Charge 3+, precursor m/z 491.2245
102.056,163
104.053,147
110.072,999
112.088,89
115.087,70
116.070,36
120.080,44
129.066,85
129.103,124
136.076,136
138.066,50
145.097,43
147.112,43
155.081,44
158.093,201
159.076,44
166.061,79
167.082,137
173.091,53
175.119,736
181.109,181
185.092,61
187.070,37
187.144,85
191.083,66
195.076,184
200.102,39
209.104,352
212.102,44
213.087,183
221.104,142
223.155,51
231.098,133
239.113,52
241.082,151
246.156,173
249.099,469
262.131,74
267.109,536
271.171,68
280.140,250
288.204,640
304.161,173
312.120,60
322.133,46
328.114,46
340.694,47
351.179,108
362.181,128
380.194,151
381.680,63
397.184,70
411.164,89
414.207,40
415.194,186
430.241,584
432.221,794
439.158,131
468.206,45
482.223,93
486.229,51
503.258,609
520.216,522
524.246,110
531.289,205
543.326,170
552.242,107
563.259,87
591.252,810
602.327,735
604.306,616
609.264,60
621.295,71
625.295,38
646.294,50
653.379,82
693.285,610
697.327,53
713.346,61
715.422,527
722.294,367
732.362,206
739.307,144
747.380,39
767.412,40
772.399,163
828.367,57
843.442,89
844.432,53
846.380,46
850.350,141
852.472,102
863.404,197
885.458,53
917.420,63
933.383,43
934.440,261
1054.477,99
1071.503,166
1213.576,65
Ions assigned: 102.056 [a1]; 104.053 [imm(M)]; 110.072 [imm(H)]; 112.088 [imm(R-NH3)]; 145.097 [int. TA-CO]; 155.081 [int. TA-H2O]; 158.093 [y1-NH3]; 173.091 [int. TA]; 175.119 [y1]; 181.109 [int. AH-CO]; 200.102 [int. AQ]; 209.104 [int. AH]; 231.098 [a2]; 241.082 [b2-H2O]; 280.140 [int. AAH]; 304.161 [y2]; 312.120 [b3-H2O]; 351.179 [int. AAHA]; 414.207 [y3-H2O]; 415.194 [y3-NH3]; 432.221 [y3]; 468.206 [int. HAMQ]; 486.229 [y4-NH3]; 503.258 [y4]; 520.216 [b5-H2O]; 563.259 [y10-NH3++]; 591.252 [b6-H2O]; 604.306 [y5]; 609.264 [b6]; 722.294 [b7-H2O]; 732.362 [y6]; 846.380 [y7-NH3]; 850.350 [b8-H2O]; 863.404 [y7]; 917.420 [y8-NH3]; 934.440 [y8]; 1054.477 [y9-NH3]; 1071.503 [y9]; 1213.576 [y11]
Call: EEAAHAMQTAQER (confident)
Protein match: SPOR domain-containing protein (SRIMR7_29605, A0ABY3Z865)
Protein positions: 43-55

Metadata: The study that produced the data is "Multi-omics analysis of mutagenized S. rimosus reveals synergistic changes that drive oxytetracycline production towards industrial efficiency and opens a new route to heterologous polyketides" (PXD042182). The specimen is from Streptomyces rimosus subsp. rimosus. Recorded for this sample: material: cells. Cleaved with trypsin. Instrument for these spectra: Q Exactive HF. The peak lists were processed by MaxQuant, which moves fragments of known charge to their 1+ m/z.